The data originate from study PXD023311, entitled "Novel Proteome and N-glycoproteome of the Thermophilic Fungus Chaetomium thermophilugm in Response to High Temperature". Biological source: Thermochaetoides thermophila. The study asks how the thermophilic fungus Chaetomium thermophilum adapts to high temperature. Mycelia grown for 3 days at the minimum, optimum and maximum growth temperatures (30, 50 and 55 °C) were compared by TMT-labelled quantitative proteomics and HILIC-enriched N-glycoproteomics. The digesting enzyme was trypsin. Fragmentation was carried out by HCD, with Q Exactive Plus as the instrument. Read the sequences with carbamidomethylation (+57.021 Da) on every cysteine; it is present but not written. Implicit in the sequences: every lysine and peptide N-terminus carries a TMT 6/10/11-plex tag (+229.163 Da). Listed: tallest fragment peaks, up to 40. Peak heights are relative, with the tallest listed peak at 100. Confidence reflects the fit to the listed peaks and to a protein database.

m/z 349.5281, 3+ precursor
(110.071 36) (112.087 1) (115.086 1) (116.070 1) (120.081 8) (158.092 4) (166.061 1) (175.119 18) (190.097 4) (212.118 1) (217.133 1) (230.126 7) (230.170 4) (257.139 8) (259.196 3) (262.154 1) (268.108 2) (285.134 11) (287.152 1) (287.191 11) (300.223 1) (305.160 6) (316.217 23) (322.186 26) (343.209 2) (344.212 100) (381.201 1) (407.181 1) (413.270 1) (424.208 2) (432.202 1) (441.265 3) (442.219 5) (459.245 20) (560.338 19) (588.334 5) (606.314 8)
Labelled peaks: 175.119 y1, 322.186 y2, 459.245 y3, 230.126 y3++, 606.314 y4, 287.191 b1, 344.212 b2, 441.265 b3, 588.334 b4, 158.092 y1-NH3, 305.160 y2-NH3, 442.219 y3-NH3, 259.196 a1, 316.217 a2, 413.270 a3, 560.338 a4, 257.139 internal-FH-CO, 285.134 internal-FH, 432.202 internal-FHF, 110.071 imm(H), 112.087 imm(R-NH3), 120.081 imm(F), 230.170 cleaved tag
Leading candidate: GGPFHFR (0.99)
PTMs: only the fixed ones
Formula: C47[13C]4H72N13[15N]O10
Monoisotopic mass: 1045.5660 Da
Protein match: 60S ribosomal protein L16-like protein (CTHT_0068840, G0SH61)
Position in protein: 70-76
Taxon: Chaetomium thermophilum